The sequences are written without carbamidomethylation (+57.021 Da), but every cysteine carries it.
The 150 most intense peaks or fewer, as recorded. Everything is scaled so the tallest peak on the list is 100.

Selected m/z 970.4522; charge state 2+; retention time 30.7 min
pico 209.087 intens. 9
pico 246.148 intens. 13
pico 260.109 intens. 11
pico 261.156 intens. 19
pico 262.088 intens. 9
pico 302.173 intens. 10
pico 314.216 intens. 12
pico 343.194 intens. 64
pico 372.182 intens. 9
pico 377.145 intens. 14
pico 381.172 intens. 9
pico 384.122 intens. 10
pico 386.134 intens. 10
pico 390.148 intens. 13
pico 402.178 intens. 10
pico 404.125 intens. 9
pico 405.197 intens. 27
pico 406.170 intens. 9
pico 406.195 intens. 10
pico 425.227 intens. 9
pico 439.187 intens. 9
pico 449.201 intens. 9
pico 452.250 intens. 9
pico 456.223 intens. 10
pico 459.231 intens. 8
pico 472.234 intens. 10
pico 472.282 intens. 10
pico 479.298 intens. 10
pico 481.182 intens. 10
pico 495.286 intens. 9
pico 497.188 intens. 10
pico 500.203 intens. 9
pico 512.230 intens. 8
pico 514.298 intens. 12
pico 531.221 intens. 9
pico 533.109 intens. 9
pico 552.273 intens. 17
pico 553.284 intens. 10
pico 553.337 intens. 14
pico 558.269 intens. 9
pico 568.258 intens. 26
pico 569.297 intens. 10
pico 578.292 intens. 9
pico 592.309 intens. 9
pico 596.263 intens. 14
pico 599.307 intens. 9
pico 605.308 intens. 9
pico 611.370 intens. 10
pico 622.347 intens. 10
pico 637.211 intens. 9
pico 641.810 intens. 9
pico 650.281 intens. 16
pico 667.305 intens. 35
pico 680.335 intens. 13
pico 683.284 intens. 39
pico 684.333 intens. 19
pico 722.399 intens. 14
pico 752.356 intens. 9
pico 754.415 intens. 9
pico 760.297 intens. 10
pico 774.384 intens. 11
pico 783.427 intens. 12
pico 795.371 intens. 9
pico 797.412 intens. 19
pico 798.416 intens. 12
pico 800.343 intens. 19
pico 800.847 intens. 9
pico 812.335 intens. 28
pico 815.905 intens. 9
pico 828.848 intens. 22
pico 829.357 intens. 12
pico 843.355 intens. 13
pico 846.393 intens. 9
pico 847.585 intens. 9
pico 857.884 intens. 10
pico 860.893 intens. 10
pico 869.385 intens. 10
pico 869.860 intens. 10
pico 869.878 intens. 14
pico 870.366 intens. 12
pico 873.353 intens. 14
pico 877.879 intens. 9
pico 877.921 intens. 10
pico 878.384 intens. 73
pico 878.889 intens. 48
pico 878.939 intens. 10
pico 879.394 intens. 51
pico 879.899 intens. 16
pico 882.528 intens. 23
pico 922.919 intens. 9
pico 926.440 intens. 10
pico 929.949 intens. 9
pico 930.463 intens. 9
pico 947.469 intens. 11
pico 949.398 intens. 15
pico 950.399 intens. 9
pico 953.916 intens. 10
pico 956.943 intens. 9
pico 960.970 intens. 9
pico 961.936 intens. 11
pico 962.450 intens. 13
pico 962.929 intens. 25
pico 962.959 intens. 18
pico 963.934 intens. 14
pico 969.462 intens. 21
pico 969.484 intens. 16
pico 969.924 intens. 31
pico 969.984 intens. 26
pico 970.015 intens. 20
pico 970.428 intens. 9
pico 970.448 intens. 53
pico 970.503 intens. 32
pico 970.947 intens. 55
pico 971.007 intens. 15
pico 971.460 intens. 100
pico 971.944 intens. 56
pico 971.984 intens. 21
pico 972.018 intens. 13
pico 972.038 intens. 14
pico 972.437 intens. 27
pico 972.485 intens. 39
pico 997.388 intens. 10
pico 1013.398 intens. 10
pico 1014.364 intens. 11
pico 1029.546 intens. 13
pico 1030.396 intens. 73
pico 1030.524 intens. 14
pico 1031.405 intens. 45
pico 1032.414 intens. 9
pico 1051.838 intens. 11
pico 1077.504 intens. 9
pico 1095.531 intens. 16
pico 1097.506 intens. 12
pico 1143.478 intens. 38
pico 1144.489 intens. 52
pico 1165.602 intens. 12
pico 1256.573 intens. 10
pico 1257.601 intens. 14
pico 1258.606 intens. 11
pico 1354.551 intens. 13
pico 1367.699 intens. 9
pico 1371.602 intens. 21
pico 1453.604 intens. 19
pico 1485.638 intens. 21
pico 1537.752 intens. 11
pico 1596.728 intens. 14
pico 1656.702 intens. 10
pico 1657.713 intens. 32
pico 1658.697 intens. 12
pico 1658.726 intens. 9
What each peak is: 405.197 = y3; 568.258 = y4; 683.284 = y5; 812.335 = y6; 1030.396 = y7; 1143.478 = y8; 1256.573 = y9; 1371.602 = y10; 1485.638 = y11; 800.343 = y12^2; 1656.702 = y13; 828.848 = y13^2; 878.384 = y14^2; 569.297 = b6; 684.333 = b7; 797.412 = b8; 1257.601 = b11; 1354.551 = y10-NH3; 869.385 = y14-H2O^2; 869.878 = y14-NH3^2; 552.273 = b6-NH3; 667.305 = b7-NH3; 961.936 = precursor-NH3^2; 970.448 = precursor^2; 798.416 = b8 iso1; 800.847 = y12^2 iso1; 829.357 = y13^2 iso1; 878.889 = y14^2 iso1; 879.394 = y14^2 iso2; 879.899 = y14^2 iso3; 970.947 = precursor^2 iso1; 1031.405 = y7 iso1; 1032.414 = y7 iso2; 1144.489 = y8 iso1; 1258.606 = b11 iso1
Rank 1: AIVGNNDLLW[+31.9898]EDYEEK - 0.90
PTMs: dioxidation on W10 | Monoisotopic mass: 1938.8847 Da | Precursor mass error: +2.7 ppm | Share of listed intensity explained: 37% | Cleavages seen: 12 of 15 | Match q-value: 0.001 | Organism: Mus musculus

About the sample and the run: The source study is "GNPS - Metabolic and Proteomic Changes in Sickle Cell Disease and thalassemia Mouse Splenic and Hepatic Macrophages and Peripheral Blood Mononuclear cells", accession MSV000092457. The sample was prepared from Mus musculus. Sample details: material: spleen macrophages; health: beta-thalassemia; genotype: Hbbth3/+ (heterozygous beta1/beta2 globin deletion). The sample was digested using trypsin. Source instrument: timsTOF Pro 2.